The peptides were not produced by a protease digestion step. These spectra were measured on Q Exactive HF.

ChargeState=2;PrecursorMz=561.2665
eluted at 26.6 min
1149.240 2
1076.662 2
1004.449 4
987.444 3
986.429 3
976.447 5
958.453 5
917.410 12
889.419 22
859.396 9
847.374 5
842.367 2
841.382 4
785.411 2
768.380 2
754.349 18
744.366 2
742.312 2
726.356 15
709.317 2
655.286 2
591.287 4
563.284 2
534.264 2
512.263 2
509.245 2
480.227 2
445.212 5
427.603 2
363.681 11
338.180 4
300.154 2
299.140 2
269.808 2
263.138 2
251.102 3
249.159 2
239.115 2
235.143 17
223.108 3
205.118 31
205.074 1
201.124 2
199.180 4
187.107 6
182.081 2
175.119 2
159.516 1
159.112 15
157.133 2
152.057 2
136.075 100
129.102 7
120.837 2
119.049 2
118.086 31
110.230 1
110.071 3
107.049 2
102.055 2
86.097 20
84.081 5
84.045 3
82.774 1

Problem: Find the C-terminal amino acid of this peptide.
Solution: Valine, i.e. V.

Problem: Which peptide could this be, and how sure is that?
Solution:
#1 YVDRGYYSV (99%)

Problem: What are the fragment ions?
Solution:
118.086,y1
136.075,immonium Y
187.107,y2-H2O
205.118,y2
223.108,int(YS-CO)
235.143,a2
251.102,int(YS)
263.138,b2
363.681,y6-H2O++
534.264,b4
591.287,b5
726.356,y6-H2O
744.366,y6
754.349,b6
841.382,y7-H2O
842.367,y7-NH3
859.396,y7
889.419,a7
917.410,b7
958.453,y8
976.447,a8
986.429,b8-H2O
1004.449,b8

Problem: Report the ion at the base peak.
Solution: The peak at m/z 136.075 belongs to immonium Y, i.e. the immonium ion of tyrosine.